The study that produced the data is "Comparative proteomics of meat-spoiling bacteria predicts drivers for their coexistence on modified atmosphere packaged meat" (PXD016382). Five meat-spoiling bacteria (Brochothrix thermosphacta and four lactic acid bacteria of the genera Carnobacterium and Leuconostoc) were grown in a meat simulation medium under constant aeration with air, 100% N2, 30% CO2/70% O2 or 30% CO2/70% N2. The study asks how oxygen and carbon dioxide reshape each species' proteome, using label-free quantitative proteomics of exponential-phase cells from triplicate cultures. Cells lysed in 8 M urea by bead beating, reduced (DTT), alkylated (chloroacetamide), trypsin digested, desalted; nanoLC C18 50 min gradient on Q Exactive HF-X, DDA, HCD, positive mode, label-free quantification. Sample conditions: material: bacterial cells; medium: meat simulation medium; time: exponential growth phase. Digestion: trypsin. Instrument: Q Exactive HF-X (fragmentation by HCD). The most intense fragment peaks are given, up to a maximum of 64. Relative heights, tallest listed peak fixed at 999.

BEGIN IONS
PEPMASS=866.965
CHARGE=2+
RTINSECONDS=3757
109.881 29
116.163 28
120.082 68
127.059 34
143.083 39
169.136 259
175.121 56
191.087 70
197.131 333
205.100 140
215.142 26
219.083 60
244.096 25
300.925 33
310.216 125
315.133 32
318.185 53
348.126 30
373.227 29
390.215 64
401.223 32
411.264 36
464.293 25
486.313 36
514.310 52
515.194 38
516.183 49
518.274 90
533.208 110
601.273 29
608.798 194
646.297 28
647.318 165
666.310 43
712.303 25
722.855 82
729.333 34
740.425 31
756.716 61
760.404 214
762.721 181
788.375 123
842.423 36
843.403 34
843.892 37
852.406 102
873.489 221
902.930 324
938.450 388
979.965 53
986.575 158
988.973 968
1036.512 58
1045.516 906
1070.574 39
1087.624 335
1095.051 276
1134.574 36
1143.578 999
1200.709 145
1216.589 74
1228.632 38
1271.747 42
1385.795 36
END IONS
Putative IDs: {"SMENALTLLLEQSQR": 0.90}
Mods: none
Monoisotopic mass: 1731.8825 Da
Intensity explained: 24%
Bond coverage: 12 of 14
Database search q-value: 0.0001
Order not fixed by the main ion series: S1-M2, S13-Q14
Fragment ions: 175.121: y1+; 390.215: y3+; 518.274: y4+; 647.318: y5+; 760.404: y6+; 873.489: y7+; 986.575: y8+; 1087.624: y9+; 1200.709: y10+; 1271.747: y11+; 1385.795: y12+; 219.083: b2+; 348.126: b3+; 533.208: b5+; 646.297: b6+; 515.194: b5-H2O+; 516.183: b5-NH3+; 729.333: b7-H2O+; 842.423: b8-H2O+; 843.403: b8-NH3+; 191.087: a2+; 315.133: int ENA